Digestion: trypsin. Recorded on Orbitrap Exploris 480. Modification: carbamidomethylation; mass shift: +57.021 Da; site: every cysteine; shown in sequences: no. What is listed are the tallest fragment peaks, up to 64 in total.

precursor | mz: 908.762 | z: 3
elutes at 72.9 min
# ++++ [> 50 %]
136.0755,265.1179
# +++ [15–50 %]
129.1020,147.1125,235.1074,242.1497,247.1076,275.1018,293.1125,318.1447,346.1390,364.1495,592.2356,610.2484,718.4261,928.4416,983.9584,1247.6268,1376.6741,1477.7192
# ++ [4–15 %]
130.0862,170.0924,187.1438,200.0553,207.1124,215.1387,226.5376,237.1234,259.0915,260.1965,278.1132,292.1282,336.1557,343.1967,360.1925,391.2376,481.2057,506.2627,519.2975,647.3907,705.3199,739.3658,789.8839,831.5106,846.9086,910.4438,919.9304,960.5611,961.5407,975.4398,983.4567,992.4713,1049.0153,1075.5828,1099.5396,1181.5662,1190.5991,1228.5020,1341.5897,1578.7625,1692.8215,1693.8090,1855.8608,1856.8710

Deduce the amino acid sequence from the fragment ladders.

Neutral mass 2723.264 Da (precursor m/z 908.762, 3+).

y ladder from the C-terminus, baseline water + proton = 19.018:
y1 147.1125: +128.0947 = K
y2 260.1965: +113.0840 = L/I
y3 391.2376: +131.0411 = M
y4 519.2975: +128.0599 = Q
y5 647.3907: +128.0932 = K
y6 718.4261: +71.0354 = A
y7 831.5106: +113.0845 = L/I
y8 960.5611: +129.0505 = E
y9 1075.5828: +115.0217 = D
y10 1190.5991: +115.0163 = D
y11 1247.6268: +57.0277 = G
y12 1376.6741: +129.0473 = E
y13 1477.7192: +101.0451 = T
y14 1578.7625: +101.0433 = T
y15 1692.8215: +114.0590 = N
How far from the last y ion to MH+? 1031.45 = a gap of unknown composition

b ladder as read from the N-terminus, with a proton (1.007) as the base:
b2 293.1125: +292.1052 = maybe E + Y; order not shown
b3 364.1495: +71.0370 = A

b 364.1495 plus y 1692.8215 differs from the neutral mass plus two protons by 668.31 = a gap of unknown composition

These steps get as far as [gap 292.1052]A[gap 668.31]NTTEGDDELAKQMLK, leaving the gaps open. Mass does not tell L from I, so L stands for either.

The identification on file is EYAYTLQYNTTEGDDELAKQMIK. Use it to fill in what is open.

EY weighs 292.106, for the gap of 292.1052.
YTLQY weighs 668.317, for the gap of 668.31.
Peptide mass: 2723.264 Da (calculated).

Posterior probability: 99%
Identified fragments:
147.11,y1
260.20,y2
391.24,y3
519.30,y4
647.39,y5
718.43,y6
831.51,y7
960.56,y8
1075.58,y9
1190.60,y10
1247.63,y11
1376.67,y12
1477.72,y13
739.37,y13^2
1578.76,y14
789.88,y14^2
1692.82,y15
846.91,y15^2
1855.86,y16
928.44,y16^2
992.47,y17^2
1049.02,y18^2
1099.54,y19^2
293.11,b2
364.15,b3
129.10,y1-18
130.09,y1-17
919.93,y16-17^2
983.46,y17-18^2
983.96,y17-17^2
275.10,b2-18
346.14,b3-18
610.25,b5-18
265.12,a2
336.16,a3
187.14,int(TL-28)
207.11,int(YA-28)
215.14,int(TL)
235.11,int(YA)
242.15,int(LQ)
278.11,int(YN)
292.13,int(QY)
343.20,int(TLQ)
506.26,int(YTLQ)
136.08,Y immonium
1856.87,y16 13C